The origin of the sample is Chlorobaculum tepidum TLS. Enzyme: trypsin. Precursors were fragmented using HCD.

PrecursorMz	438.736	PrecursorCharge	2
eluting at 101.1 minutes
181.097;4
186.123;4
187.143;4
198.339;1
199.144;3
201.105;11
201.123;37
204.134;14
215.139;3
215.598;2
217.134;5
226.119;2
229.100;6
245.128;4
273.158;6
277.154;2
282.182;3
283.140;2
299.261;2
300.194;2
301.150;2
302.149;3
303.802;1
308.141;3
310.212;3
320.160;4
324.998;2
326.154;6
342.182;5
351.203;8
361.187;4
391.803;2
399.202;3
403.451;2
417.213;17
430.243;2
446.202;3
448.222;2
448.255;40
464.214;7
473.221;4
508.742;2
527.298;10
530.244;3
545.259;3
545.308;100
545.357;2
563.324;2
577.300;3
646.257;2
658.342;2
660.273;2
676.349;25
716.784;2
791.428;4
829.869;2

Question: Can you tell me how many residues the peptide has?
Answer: Residue count: 8.

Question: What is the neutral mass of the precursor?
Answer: Take the m/z, subtract 1.00728, multiply what remains by 2, and you get 875.457 Da.

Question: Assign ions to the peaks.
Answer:
186.123: y2-H2O
201.105: internal MP-CO
201.123: b2
204.134: y2
217.134: internal PF-CO
229.100: internal MP
245.128: internal PF
273.158: y5²⁺
302.149: internal PFG
326.154: internal MPP
342.182: internal PPF
351.203: y3
399.202: internal PPFG
430.243: y4-H2O
448.255: y4
473.221: internal MPPF
545.308: y5
676.349: y6

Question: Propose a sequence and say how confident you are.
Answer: {"SIMPPFGK": "99%"}

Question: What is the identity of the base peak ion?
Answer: The ion y5 accounts for m/z 545.308: the last 5 residues (PPFGK), charge 1+.

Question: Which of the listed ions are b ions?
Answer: b2.

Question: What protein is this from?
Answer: Sulfur oxidation protein SoxX (soxX, Q8KDN0), residues 118 to 125.